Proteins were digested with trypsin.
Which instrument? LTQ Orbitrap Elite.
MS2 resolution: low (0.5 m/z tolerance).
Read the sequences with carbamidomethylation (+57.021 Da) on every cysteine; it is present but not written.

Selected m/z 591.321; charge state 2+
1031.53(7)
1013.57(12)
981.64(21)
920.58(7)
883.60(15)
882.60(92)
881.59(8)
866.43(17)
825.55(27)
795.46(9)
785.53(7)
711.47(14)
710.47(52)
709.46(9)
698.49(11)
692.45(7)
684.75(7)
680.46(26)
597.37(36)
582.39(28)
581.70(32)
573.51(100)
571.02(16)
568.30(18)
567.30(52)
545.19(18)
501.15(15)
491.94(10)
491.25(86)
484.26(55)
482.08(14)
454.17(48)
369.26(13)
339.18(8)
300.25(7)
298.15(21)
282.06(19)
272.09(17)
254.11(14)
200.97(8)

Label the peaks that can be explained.
y2 = 298.15, y3 = 369.26, y4 = 484.26, y5 = 597.37, y6 = 710.47, y7 = 825.55, y8 = 882.60, y9 = 981.64, y9(2+) = 491.25, b2 = 200.97, b3 = 300.25, b7 = 698.49, b10 = 1031.53, y6-H2O = 692.45, b3-H2O = 282.06, b4-H2O = 339.18, b5-H2O = 454.17, b6-H2O = 567.30, b7-H2O = 680.46, b8-H2O = 795.46, b9-H2O = 866.43, b10-H2O = 1013.57, a3 = 272.09, a8 = 785.53, precursor-H2O(2+) = 582.39, b6-H2O+i = 568.30, y6+i = 711.47, y8+i = 883.60

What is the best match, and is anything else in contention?
EAVGDLLDAFK(+4.03)
Estimated confidence: 99%

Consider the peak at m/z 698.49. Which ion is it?
The identity of the m/z 698.49 peak is b7: the first 7 residues (EAVGDLL), charge 1+.

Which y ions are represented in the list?
y2, y3, y4, y5, y6, y7, y8 and y9.

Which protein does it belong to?
Eukaryotic translation initiation factor 4 gamma 1 (EIF4G1, Q04637), residues 525 to 535.